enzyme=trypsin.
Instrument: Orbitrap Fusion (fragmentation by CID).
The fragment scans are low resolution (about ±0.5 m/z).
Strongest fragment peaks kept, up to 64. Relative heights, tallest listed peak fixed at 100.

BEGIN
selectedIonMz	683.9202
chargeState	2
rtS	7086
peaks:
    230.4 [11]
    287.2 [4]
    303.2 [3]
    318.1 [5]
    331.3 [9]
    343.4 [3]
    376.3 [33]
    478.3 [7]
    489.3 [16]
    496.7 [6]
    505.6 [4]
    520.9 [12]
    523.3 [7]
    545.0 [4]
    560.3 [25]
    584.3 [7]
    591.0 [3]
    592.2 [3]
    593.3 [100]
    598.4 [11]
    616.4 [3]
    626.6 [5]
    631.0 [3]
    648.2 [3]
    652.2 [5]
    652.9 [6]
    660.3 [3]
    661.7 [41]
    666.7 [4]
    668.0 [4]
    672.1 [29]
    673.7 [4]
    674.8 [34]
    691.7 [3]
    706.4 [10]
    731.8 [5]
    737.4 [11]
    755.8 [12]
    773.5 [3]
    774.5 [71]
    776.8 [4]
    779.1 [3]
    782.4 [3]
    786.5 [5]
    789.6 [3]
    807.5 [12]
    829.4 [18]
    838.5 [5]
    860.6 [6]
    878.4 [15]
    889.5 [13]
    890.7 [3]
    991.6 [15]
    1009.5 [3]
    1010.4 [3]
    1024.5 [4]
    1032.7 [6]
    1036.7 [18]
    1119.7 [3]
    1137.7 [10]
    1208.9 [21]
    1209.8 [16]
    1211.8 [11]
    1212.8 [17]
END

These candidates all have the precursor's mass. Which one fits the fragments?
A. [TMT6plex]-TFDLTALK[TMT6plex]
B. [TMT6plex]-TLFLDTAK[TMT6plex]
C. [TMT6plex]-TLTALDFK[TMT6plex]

A, which is [TMT6plex]-TFDLTALK[TMT6plex]. Per candidate, the matched b and y ions number 14 for A, 6 for B and 7 for C.

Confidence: confident
Fragment matches: 303.2 = a1+, 331.3 = b1+, 376.3 = y1+, 478.3 = b2+, 489.3 = y2+, 560.3 = y3+, 593.3 = b3+, 674.8 = precursor-H2O++, 706.4 = b4+, 774.5 = y5+, 807.5 = b5+, 860.6 = b6-H2O+, 878.4 = b6+, 889.5 = y6+, 890.7 = y6+ isotope, 991.6 = b7+, 1036.7 = y7+